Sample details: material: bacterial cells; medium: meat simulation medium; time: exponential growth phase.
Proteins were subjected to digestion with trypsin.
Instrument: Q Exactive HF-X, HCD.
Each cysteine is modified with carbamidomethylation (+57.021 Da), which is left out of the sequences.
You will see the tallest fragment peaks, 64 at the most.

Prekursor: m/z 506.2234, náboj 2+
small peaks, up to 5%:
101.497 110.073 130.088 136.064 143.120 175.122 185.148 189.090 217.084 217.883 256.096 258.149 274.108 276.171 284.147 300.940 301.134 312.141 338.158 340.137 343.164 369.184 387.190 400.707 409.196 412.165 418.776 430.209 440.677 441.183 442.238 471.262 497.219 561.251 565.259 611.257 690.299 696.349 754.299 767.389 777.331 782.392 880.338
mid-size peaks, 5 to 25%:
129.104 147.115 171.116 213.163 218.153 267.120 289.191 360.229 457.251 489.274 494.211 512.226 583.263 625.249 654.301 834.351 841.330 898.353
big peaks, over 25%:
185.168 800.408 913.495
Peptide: IGSEMGM(ox)DR
Estimated confidence: highly likely
PTMs: oxidation on M7
Molecular formula: C38H66N12O16S2
Calculated monoisotopic mass: 1010.4161 Da
Mass error: +15.9 ppm
Explained intensity: 18%
Bonds covered: 6 of 8
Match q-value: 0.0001
Residues whose order the peaks leave open: G6-D8
Peak assignments: 143.120 -> a2+, 171.116 -> b2+, 175.122 -> y1+, 258.149 -> b3+, 369.184 -> b4-H2O+, 387.190 -> b4+, 412.165 -> y7-H2O++, 430.209 -> y4-CH4SO+, 440.677 -> y8-H2O++, 494.211 -> y4+, 497.219 -> prec-H2O++, 561.251 -> y5-CH4SO+, 625.249 -> y5+, 690.299 -> y6-CH4SO+, 754.299 -> y6+, 777.331 -> y7-CH4SO+, 834.351 -> y8-CH4SO+, 841.330 -> y7+, 880.338 -> y8-H2O+, 898.353 -> y8+